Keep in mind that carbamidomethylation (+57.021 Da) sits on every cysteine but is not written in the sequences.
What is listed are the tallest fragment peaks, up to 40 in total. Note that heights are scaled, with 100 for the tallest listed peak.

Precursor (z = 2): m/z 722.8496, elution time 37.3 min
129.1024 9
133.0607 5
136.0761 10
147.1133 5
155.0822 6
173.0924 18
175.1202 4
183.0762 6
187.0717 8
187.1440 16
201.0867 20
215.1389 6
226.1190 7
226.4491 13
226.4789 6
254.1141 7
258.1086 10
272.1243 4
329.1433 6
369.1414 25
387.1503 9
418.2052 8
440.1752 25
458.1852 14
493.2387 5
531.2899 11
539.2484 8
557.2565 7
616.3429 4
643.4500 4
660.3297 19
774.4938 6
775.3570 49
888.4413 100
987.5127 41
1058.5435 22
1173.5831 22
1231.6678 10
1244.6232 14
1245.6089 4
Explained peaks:
175.1202: y1+ +R
418.2052: y3+ +NE
531.2899: y4+ +I
660.3297: y5+ +E
775.3570: y6+ +D
888.4413: y7+ +L
987.5127: y8+ +V
1058.5435: y9+ +A
1173.5831: y10+ +D
1244.6232: y11+ +A
201.0867: b2+ +EA
272.1243: b3+ +A
387.1503: b4+ +D
458.1852: b5+ +A
557.2565: b6+ +V
183.0762: b2-H2O+
254.1141: b3-H2O+
369.1414: b4-H2O+
440.1752: b5-H2O+
539.2484: b6-H2O+
173.0924: a2+
187.0717: AD internal
258.1086: AAD internal
329.1433: AADA internal
Likeliest peptide: EAADAVLDEINER, 0.99
PTMs: none | Chemical formula: C59H97N17O25 | Calculated mass: 1443.6842 Da | Precursor mass error: +0.3 ppm | Backbone bonds with an ion: 10 of 12 | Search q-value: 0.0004 | Order taken from the database: E1-A2, N11-E12

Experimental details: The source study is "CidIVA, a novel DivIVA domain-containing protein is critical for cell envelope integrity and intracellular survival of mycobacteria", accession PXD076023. The study examines the function of DivIVA-domain proteins of Mycobacterium smegmatis, here the interaction partners of Msm5083 in lipid biogenesis. Anti-FLAG immunoprecipitates from a strain expressing 3XFLAG-tagged Msm5083 and from a control strain carrying the empty 3XFLAG vector, both grown 12 h, were compared in four biological replicates each. Protease used: trypsin. Acquisition details: instrument orbitrap, fragmentation HCD.